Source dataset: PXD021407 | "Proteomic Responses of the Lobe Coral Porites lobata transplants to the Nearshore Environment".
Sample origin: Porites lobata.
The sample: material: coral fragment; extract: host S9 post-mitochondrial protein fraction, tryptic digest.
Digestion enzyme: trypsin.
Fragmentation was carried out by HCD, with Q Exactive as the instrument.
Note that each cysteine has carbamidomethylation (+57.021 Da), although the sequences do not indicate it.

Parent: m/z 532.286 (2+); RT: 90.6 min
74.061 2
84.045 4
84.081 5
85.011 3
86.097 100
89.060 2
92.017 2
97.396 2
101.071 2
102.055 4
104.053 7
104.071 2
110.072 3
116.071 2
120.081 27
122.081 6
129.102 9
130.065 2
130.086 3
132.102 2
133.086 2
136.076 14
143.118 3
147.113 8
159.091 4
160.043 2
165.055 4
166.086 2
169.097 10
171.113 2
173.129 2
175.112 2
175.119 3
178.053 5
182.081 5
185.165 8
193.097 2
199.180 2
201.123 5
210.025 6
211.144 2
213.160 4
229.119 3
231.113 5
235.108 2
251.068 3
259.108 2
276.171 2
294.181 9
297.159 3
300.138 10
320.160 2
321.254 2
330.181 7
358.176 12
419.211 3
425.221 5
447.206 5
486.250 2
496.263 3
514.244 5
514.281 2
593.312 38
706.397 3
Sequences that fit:
1. [-17.0265]-QFVIPAMFK: 0.99
PTMs: cyclisation to pyroglutamate on the N-terminus
Calculated mass: 1062.5572 Da
Explained intensity: 71%
Bond coverage: 7 of 8
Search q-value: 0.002
Order not fixed by the main ion series: Q1-F2
Labelled peaks: y1 147.113, y2 294.181, y3 425.221, y4 496.263, y5 593.312, y5^2 297.159, y6 706.397, b2 259.108, b3 358.176, y1-H2O 129.102, y1-NH3 130.086, y2-H2O 276.171, a1 84.045, a2 231.113, a3 330.181, internal PA 169.097, internal VI-CO 185.165, internal IP 211.144, internal VI 213.160, internal PAM 300.138, internal PAMF 447.206, Imm-K-NH3 84.081, Imm-L/I 86.097, Imm-Q 101.071, Imm-M 104.053, Imm-F 120.081